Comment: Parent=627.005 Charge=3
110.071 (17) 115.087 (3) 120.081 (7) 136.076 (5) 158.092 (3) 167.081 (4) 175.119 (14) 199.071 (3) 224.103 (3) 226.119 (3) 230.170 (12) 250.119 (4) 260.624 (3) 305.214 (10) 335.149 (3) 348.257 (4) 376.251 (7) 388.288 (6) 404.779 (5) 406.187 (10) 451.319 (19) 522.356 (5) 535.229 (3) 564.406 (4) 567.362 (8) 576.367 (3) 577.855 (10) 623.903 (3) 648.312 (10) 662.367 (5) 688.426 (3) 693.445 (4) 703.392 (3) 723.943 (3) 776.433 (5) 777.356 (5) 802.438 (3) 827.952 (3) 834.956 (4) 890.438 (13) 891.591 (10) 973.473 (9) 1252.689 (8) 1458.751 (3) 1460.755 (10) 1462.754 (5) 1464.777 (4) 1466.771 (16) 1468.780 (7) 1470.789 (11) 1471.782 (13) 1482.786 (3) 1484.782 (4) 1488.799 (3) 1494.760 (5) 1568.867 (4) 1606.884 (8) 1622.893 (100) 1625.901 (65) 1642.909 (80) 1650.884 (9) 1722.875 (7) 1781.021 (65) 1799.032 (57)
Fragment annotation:
ion	m/z
y1-NH3	158.092
y1	175.119
whole tag	305.214
y2	335.149
a1	348.257
b1	376.251
b2++	404.779
y3	406.187
y4	535.229
b5-H3PO4++	567.362
b6-H3PO4++	623.903
y5	648.312
b7-H3PO4++	688.426
y9-H3PO4++	703.392
b8-H3PO4++	723.943
y6	777.356
y7	890.438
b3-H3PO4	891.591
y8-H3PO4	973.473
Proposed peptide: (tmtpro)-AK(tmtpro)T(ph)LEIEAC(cam)R
Match confidence: high
Also possible: n/a
Modified residues: a TMTpro tag on the N-terminus, a TMTpro tag on K2, phosphorylation on T3 and carbamidomethylation on C9 | Molecular formula: C65[13C]14H138N17[15N]4O26PS | Theoretical neutral mass: 1877.9931 Da | Intensity explained: 17% | Cleavages seen: 9 of 9 | Taxon: Rattus norvegicus

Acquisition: This one is from Rattus norvegicus. Recorded for this sample: material: hippocampus; time: young adult (8 weeks old at start); extract: phosphopeptide enrichment; tmt mix: ethanol gavage and water gavage rats; fraction: 3. Peptides were generated by digestion with trypsin. Instrument for these spectra: Q Exactive HF.